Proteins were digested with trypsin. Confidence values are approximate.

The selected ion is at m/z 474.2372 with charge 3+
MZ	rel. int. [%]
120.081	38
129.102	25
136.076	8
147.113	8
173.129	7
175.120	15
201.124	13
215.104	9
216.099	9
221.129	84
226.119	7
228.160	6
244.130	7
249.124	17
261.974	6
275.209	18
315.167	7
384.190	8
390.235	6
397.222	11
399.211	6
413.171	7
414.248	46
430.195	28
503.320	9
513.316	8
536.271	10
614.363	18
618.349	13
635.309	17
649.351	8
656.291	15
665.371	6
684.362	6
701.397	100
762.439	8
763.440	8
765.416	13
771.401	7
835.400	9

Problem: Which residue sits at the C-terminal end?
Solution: It is lysine (K).

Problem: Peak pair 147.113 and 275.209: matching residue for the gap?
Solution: Peak-to-peak difference 128.096; matches lysine (K), residue mass 128.095.

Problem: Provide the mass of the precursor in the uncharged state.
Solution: 1419.690 Da; that is (m/z − 1.00728) times 3.

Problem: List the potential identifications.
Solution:
1) KADDPEFDLDKK, firm

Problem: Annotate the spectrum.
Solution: 120.081 immonium F | 129.102 y_1-H2O+ | 147.113 y_1+ | 275.209 y_2+ | 315.167 b_3+ | 390.235 y_3+ | 413.171 b_4-NH3+ | 430.195 b_4+ | 503.320 y_4+ | 618.349 y_5+ | 656.291 b_6+ | 765.416 y_6+

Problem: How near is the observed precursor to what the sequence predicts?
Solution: Theoretical m/z = 474.2367, thus error = +1.1 ppm.

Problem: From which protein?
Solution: Ribosomal RNA small subunit methyltransferase NEP1 (CG3527, Q9W4J5), residues 18 to 29; the same sequence is also encoded elsewhere (other genes: 1).

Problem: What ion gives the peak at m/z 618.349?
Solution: The signal at m/z 618.349 corresponds to y_5+, namely the last 5 residues (DLDKK), charge 1+.